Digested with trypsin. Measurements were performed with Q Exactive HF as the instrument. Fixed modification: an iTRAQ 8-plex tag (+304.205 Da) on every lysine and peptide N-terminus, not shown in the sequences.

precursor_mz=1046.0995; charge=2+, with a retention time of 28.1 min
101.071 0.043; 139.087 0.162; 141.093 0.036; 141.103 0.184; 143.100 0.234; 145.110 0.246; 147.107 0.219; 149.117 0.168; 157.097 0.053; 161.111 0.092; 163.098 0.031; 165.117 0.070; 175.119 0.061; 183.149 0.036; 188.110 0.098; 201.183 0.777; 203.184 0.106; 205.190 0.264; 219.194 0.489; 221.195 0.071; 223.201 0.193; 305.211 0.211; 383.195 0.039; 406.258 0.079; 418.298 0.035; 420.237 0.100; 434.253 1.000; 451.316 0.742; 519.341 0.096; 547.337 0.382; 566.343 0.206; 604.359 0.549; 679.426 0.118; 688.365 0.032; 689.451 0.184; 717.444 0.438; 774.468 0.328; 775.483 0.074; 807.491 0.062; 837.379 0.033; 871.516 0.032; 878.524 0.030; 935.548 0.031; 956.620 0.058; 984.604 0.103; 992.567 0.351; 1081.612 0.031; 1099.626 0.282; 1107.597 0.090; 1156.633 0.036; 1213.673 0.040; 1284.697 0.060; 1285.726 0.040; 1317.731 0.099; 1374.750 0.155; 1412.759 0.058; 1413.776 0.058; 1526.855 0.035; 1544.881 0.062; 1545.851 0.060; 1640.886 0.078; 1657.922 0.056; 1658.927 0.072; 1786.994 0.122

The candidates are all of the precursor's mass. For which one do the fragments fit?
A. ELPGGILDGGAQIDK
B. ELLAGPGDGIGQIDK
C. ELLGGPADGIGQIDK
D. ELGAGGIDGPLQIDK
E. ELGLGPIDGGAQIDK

E fits best. Matched b and y ions: 20 for A, 11 for B, 16 for C, 12 for D and 24 for E.

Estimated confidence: high
Ion assignments: y1 at 451.32; y2 at 566.34; y3 at 679.43; y4 at 807.49; y5 at 878.52; y6 at 935.55; y7 at 992.57; y8 at 1107.60; y10 at 1317.73; y11 at 1374.75; y14 at 1657.92; b1 at 434.25; b2 at 547.34; b3 at 604.36; b4 at 717.44; b5 at 774.47; b6 at 871.52; b7 at 984.60; b8 at 1099.63; b9 at 1156.63; b10 at 1213.67; b11 at 1284.70; b12 at 1412.76; b14 at 1640.89; y13-H2O at 1526.86; b8-H2O at 1081.61; a1 at 406.26; a2 at 519.34; a4 at 689.45; Q immonium at 101.07; tag ion at 305.21; y14 isotope at 1658.93